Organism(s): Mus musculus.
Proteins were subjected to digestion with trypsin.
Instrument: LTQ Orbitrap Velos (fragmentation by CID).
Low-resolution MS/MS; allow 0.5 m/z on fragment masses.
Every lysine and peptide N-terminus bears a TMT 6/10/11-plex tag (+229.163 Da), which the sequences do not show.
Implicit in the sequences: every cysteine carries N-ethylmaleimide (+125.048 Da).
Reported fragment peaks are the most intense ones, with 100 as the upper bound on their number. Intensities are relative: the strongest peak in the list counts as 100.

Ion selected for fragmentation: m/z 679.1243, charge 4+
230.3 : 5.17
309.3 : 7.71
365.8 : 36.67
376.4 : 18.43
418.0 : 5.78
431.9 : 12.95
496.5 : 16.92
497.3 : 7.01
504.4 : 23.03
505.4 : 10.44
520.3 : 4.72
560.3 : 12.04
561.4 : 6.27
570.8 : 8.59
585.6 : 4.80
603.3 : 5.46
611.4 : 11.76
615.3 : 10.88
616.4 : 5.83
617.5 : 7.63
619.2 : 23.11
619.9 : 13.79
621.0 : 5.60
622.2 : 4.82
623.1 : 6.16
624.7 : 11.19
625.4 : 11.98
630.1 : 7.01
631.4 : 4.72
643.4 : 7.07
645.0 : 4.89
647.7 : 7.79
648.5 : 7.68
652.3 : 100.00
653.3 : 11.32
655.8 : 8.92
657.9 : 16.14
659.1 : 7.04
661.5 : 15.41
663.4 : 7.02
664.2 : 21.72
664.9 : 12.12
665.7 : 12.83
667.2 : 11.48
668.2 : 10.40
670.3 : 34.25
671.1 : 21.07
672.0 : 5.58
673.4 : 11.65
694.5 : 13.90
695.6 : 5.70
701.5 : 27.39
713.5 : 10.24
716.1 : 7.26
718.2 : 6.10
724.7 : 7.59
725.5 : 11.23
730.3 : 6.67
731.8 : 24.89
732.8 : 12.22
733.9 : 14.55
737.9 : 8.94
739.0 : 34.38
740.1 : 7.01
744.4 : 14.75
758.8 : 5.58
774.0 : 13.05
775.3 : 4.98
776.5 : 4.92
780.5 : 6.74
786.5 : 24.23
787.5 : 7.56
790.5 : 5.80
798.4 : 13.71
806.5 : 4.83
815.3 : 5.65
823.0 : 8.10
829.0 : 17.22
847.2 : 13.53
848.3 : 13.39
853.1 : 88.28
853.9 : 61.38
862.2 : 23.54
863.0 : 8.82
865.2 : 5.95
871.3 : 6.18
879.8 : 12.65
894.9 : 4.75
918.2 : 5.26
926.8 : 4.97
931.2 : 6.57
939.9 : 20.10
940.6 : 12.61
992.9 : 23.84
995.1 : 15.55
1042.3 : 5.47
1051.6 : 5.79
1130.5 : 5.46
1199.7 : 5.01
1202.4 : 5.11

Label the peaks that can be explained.
y1 = 376.4, y4++ = 365.8, y8++ = 570.8, y10++ = 733.9, y11++ = 798.4, y12++ = 862.2, b3++ = 431.9, b4++ = 496.5, b5++ = 560.3, b7++ = 739.0, b10++ = 879.8, b12++ = 992.9, y3-H2O = 615.3, y4-NH3 = 713.5, y12-H2O++ = 853.1

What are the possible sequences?
1) KFQEQECPPSPEPTRK, probability 99%